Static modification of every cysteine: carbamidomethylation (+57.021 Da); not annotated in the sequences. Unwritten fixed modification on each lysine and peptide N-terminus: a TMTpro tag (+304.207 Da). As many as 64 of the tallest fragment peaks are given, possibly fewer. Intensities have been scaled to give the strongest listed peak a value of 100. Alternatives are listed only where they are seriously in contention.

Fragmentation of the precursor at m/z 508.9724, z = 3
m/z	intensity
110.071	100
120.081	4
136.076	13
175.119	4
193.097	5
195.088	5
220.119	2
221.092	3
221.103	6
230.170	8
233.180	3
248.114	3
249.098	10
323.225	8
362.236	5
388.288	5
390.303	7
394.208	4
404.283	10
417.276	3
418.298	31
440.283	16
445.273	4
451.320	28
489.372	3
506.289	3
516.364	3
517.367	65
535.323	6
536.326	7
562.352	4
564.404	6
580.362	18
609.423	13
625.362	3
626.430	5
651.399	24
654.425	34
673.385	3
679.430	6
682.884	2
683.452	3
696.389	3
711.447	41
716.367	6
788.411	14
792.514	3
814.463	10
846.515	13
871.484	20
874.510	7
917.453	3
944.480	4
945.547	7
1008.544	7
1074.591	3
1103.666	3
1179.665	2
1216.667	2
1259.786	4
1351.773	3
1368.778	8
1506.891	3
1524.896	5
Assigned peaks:
110.071 → immonium H
136.076 → immonium Y
193.097 → internal GY-CO
195.088 → internal HG
221.092 → internal GY
390.303 → a_1
418.298 → b_1
451.320 → y_1
489.372 → a_2
517.367 → b_2
562.352 → y_2-H2O
580.362 → y_2
626.430 → a_3
651.399 → y_3
654.425 → b_3
683.452 → a_4
711.447 → b_4
814.463 → y_4
846.515 → a_5
871.484 → y_5
874.510 → b_5
945.547 → b_6
1008.544 → y_6
1074.591 → b_7
1524.896 → parent
Hits:
#1 IVHGYAEK (0.99)
PTMs: only the fixed ones
Chemical formula: C58[13C]14H115N13[15N]4O18
Calculated monoisotopic mass: 1523.8957 Da
Precursor error: -0.2 ppm
Share of listed intensity explained: 69%
Order not fixed by the main ion series: none

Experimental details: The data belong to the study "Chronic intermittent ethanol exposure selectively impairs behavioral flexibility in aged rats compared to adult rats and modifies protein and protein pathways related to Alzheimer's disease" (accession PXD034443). The biological material was derived from Rattus norvegicus. Protein digestion was performed with trypsin. Instrument = Q Exactive HF.